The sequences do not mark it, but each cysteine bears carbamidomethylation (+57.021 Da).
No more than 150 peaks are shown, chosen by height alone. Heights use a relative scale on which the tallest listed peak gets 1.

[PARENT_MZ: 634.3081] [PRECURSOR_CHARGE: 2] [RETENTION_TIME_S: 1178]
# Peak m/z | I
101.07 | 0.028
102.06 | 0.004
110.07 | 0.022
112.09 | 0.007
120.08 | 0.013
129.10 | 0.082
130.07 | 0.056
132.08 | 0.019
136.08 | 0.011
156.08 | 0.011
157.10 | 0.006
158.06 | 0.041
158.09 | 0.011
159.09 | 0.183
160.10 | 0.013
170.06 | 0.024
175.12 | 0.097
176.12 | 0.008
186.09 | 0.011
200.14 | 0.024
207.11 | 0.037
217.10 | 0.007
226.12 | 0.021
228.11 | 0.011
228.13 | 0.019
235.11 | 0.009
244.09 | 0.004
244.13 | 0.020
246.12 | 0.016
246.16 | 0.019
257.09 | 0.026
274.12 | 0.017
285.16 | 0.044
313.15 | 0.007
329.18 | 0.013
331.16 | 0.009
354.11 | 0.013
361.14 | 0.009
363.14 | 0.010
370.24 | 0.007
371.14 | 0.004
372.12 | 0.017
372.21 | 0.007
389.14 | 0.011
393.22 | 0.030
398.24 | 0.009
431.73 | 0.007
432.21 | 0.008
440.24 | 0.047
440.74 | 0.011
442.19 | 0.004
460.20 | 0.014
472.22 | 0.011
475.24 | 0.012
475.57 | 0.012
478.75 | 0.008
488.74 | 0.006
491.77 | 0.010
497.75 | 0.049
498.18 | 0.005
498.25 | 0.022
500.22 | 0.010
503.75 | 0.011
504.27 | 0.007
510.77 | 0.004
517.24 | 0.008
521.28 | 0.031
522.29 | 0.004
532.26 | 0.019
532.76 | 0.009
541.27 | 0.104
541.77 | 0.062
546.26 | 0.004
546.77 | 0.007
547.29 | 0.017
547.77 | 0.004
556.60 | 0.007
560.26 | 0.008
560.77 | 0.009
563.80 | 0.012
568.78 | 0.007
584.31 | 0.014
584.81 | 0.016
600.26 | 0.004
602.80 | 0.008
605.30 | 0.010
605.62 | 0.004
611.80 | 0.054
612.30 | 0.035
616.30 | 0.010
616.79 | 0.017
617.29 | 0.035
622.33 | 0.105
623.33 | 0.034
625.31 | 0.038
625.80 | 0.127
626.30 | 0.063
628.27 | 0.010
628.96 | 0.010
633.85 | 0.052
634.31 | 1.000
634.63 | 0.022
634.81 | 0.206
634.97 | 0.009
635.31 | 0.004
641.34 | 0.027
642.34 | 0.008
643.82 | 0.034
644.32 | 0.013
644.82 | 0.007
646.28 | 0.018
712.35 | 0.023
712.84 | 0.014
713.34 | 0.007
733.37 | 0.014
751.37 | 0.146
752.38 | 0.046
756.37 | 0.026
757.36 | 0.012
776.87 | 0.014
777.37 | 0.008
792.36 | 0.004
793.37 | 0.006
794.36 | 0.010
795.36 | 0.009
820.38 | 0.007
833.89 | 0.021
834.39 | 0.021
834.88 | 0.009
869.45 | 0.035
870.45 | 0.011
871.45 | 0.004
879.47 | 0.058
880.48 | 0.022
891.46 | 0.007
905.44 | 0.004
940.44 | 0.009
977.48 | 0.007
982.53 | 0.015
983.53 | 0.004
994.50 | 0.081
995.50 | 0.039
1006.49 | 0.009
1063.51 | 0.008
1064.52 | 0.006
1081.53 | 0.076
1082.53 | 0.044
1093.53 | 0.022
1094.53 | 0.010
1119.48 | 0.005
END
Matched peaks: y1 +R (175.12), y2 +A (246.16), y3 +F (393.22), y4 +Q (521.28), y5 +T (622.33), y6 +E (751.37), y7 +K (879.47), y7²⁺ (440.24), y8 +D (994.50), y8²⁺ (497.75), y9 +S (1081.53), y9²⁺ (541.27), b2 +WS (274.12), b3 +D (389.14), b4 +K (517.24), b5 +E (646.28), y1-NH3 (158.09), y6-H2O (733.37), y7-NH3²⁺ (431.73), y8-H2O²⁺ (488.74), y9-H2O (1063.51), y9-H2O²⁺ (532.26), b3-H2O (371.14), b4-NH3 (500.22), b5-H2O (628.27), a2 (246.12), prec-H2O²⁺ (625.31), prec-NH3²⁺ (625.80), prec²⁺ (634.31), internal DK (244.13), internal SDK-H2O (313.15), internal SDK (331.16), internal SDKE (460.20), immonium Q (101.07), immonium E (102.06), immonium R-NH3 (112.09), immonium F (120.08), immonium W (159.09), immonium W isotope (160.10), y1 isotope (176.12), y7²⁺ isotope (440.74), y8²⁺ isotope (498.25), y4 isotope (522.29), y9-H2O²⁺ isotope (532.76), y9²⁺ isotope (541.77), y5 isotope (623.33), prec-NH3²⁺ isotope (626.30), prec²⁺ isotope (634.81), prec²⁺ 2nd isotope (635.31), y6 isotope (752.38), y7 isotope (880.48), y8 isotope (995.50), y9-H2O isotope (1064.52), y9 isotope (1082.53)
Plausible peptides:
- WSDKETQFAR: very high
Modifications: none; Calculated mass: 1266.5993 Da; Mass error: +1.9 ppm; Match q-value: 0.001; From protein: Glycine--tRNA ligase beta subunit (glyS, Q7MB99); Location: 150-159; Protein's organism: Photorhabdus laumondii; Neutral mass: 1266.602 Da; Residues the ladder does not order: none

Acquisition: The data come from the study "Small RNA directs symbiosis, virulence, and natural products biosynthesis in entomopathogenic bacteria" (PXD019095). Sample: Photorhabdus laumondii. Digestion was done with trypsin. The experiment used Q Exactive as its mass spectrometer.